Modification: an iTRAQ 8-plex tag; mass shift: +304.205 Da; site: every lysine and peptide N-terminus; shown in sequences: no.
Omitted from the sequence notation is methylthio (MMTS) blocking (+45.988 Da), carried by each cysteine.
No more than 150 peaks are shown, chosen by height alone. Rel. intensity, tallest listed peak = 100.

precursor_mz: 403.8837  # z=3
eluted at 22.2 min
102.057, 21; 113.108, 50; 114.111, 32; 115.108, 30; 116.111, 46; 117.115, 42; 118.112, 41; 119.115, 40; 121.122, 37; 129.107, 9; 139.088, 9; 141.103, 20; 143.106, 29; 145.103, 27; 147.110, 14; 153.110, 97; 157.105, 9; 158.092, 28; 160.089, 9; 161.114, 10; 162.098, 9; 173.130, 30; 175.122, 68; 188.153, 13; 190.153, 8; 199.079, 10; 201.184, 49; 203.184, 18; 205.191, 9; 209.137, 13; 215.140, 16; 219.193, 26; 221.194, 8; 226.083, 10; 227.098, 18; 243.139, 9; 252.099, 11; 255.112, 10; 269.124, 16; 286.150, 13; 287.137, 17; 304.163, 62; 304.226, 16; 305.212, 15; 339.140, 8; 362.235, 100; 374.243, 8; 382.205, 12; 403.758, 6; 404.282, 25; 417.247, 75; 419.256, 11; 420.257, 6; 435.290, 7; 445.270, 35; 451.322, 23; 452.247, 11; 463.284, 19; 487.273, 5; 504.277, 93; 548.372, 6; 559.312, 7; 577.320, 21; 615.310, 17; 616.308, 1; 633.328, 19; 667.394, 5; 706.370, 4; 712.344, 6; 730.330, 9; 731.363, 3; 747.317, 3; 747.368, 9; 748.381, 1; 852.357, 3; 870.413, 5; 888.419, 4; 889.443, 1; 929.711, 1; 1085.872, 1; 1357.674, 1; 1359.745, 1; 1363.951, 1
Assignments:
ion	m/z
y1 +R	175.12
y2 +E	304.16
y3 +L	417.25
y4 +S	504.28
y5 +E	633.33
y6 +N	747.37
b1 +G	362.24
b2 +T	463.28
b3 +N	577.32
b4 +E	706.37
y1-NH3	158.09
y2-H2O	286.15
y2-NH3	287.14
y5-H2O	615.31
b2-H2O	445.27
b3-H2O	559.31
a2	435.29
tag ion	305.21
reporter ion	113.11
reporter ion	114.11
reporter ion	115.11
reporter ion	116.11
reporter ion	117.12
reporter ion	118.11
reporter ion	119.12
reporter ion	121.12
y5-H2O isotope	616.31
Top candidate: GTNESLER
Conf.: 99%
Modifications: only the fixed ones
Elemental formula: C42[13C]7H84N15[15N]O19
Theoretical neutral mass: 1208.6304 Da
Precursor error: -0.9 ppm
Matched intensity: 56%
Bond coverage: 7 of 7
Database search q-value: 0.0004
Neutral mass: 1208.629 Da
Residues the ladder does not order: none

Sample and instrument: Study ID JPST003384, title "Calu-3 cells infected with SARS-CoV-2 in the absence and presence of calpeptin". The sample originates from Homo sapiens. Experimental condition: strain: Calu-3; material: cells. Protein digestion was performed with trypsin. Acquisition instrument: TripleTOF 5600.